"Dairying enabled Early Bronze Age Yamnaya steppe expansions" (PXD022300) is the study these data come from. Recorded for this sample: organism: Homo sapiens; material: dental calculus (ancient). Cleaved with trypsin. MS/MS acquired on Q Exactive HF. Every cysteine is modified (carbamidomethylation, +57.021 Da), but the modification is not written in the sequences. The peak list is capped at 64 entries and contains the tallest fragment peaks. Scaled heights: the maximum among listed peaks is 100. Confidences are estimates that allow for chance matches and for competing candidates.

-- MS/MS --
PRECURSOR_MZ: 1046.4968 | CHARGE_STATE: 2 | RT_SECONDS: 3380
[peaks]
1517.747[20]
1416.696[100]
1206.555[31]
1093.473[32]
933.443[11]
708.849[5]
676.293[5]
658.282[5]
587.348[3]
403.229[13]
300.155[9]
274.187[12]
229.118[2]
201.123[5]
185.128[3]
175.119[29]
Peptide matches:
1) ALDAGM[Oxidation]TPILCCGEALEVR (99%)
Mods: oxidation on M6
Molecular formula: C86H146N24O30S3
Theoretical neutral mass: 2090.9799 Da
Precursor mass error: -0.4 ppm
Explained intensity: 100%
Bonds covered: 11 of 18
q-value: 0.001
Neutral mass: 2090.979 Da
Peak annotations:
175.119	y1
185.128	b2
201.123	int(LD-28)
229.118	int(LD)
274.187	y2
300.155	b3
403.229	y3
587.348	y5
658.282	b7-18
676.293	b7
708.849	y12^2+
933.443	y8
1093.473	y9
1206.555	y10
1416.696	y12
1517.747	y13